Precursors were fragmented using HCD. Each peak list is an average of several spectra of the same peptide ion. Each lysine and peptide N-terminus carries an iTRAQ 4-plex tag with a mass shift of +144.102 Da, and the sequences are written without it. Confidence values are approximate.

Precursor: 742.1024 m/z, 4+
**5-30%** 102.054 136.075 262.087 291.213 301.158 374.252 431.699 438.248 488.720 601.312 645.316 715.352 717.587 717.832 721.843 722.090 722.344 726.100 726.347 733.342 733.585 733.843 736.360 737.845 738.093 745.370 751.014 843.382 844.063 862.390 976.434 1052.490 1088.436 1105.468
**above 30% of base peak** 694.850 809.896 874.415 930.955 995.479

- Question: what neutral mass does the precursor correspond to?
  In daltons, 2964.380, from (m/z − 1.00728) × 4.

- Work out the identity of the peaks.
  102.054 -> imm(E), 136.075 -> imm(Y), 262.087 -> int NM(ox), 291.213 -> y(1), 301.158 -> y(3)++, 374.252 -> y(2)-CH4SO, 431.699 -> y(5)++, 438.248 -> y(2), 488.720 -> y(6)++, 601.312 -> y(3), 645.316 -> b(9)++, 694.850 -> b(10)++, 715.352 -> y(4), 726.100 -> precursor-CH4SO++++, 726.347 -> precursor-CH4SO++++ 13C, 736.360 -> b(11)-H2O++, 737.845 -> precursor-NH3++++, 738.093 -> precursor-NH3++++ 13C, 745.370 -> b(11)++, 809.896 -> b(12)++, 862.390 -> y(5), 874.415 -> b(13)++, 930.955 -> b(14)++, 976.434 -> y(6), 995.479 -> b(15)++, 1052.490 -> b(16)++, 1088.436 -> y(7)-NH3, 1105.468 -> y(7)

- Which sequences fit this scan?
  #1 DVNNNDKSNVTEELENM(ox)NYM(ox)K, probability 0.99

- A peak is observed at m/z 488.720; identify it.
  What appears at m/z 488.720 is y(6)++, namely the last 6 residues (NMNYMK), charge 2+.